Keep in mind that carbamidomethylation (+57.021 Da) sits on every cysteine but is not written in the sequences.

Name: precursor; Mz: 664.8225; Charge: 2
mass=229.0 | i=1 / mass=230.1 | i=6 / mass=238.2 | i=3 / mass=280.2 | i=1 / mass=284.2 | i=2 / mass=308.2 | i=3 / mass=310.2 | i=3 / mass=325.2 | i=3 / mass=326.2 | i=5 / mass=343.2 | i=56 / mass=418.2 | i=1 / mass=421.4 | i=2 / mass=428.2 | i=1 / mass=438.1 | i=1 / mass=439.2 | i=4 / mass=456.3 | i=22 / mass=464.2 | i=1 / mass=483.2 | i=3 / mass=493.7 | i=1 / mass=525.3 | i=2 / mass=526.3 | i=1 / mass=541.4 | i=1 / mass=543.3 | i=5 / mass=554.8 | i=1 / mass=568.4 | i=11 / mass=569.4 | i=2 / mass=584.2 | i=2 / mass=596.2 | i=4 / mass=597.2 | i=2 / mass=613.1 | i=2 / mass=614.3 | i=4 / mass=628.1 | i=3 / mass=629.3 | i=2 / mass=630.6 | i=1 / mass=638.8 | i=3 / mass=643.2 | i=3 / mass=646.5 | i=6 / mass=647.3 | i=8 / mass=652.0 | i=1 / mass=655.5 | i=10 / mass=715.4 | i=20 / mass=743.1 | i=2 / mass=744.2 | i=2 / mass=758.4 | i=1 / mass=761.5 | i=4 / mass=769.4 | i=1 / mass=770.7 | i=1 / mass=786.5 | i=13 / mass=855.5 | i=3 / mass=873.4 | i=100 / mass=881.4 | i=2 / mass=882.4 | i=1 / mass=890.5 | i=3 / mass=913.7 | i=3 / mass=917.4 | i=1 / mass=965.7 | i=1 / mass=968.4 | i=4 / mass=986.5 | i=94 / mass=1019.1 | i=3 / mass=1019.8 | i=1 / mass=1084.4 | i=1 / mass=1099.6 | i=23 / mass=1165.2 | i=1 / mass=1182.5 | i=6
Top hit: NDIISAFEEYK
Confidence: very strong, 99%
Modified residues: none | Elemental formula: C60H89N13O21 | Theoretical neutral mass: 1327.6296 Da | Error: +0.6 ppm | Protein: Exocyst complex component SEC3 (SEC3, P33332) | Protein's organism: Saccharomyces cerevisiae
Labelled peaks: y2+ at 310.2 | y4+ at 568.4 | y5+ at 715.4 | y6+ at 786.5 | y7+ at 873.4 | y8+ at 986.5 | y9+ at 1099.6 | b2+ at 230.1 | b3+ at 343.2 | b4+ at 456.3 | b5+ at 543.3 | b6+ at 614.3 | b7+ at 761.5 | b8+ at 890.5 | b10+ at 1182.5 | y3-H2O+ at 421.4 | y7-H2O+ at 855.5 | y8-H2O+ at 968.4 | b3-H2O+ at 325.2 | b3-NH3+ at 326.2 | b5-H2O+ at 525.3 | b6-H2O+ at 596.2 | prec-H2O++ at 655.5 | y4+ isotope at 569.4 | b6-H2O+ isotope at 597.2

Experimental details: Origin (species): Saccharomyces cerevisiae. Sample details: material: mother cells; treatment: alpha-factor synchronization; time: one cell cycle after G1 release; fraction: fraction 2. Digestion: trypsin. Instrument = LTQ Orbitrap. Fragment masses are of low resolution, good to about 0.5 m/z.